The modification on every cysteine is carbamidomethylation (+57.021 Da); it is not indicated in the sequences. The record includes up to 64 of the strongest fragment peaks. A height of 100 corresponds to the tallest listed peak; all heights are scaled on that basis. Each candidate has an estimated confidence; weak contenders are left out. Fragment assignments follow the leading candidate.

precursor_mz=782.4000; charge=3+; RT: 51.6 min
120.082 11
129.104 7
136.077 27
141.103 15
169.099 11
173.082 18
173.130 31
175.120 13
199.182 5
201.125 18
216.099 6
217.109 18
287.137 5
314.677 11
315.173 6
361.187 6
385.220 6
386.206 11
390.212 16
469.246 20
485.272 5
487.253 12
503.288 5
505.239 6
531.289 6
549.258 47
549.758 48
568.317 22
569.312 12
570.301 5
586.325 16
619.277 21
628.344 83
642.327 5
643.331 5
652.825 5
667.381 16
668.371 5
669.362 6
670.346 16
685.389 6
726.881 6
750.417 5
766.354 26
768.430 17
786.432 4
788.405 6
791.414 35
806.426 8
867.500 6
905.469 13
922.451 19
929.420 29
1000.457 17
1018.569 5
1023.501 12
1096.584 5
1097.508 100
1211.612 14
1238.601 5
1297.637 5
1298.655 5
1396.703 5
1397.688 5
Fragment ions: 175.120 y1 +R, 390.212 y3 +SQ, 505.239 y4 +D, 766.354 y6 +FN, 929.420 y7 +Y, 1000.457 y8 +A, 1097.508 y9 +P, 549.258 y9 2+, 1297.637 y11 +TV, 129.104 a1, 385.220 int. AKNA, 120.082 F immonium, 136.077 Y immonium, 549.758 y9 2+ isotope
Shortlist:
1) [+43.0058]-LGHTAKNAVITVPAYFNDSQR 0.90
Modifications: carbamylation on the N-terminus
Chemical formula: C103H161N31O32
Error: -6.1 ppm
Cleavages seen: 8 of 20
Protein: Stress-70 protein, mitochondrial (HSPA9, P38646)
Protein positions: 182-202
Observed mass: 2344.178 Da
Order not fixed by the main ion series: L1-I10, T11-V12, F16-N17, S19-Q20

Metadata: The sample is from Homo sapiens. MS2 fragmentation method: HCD.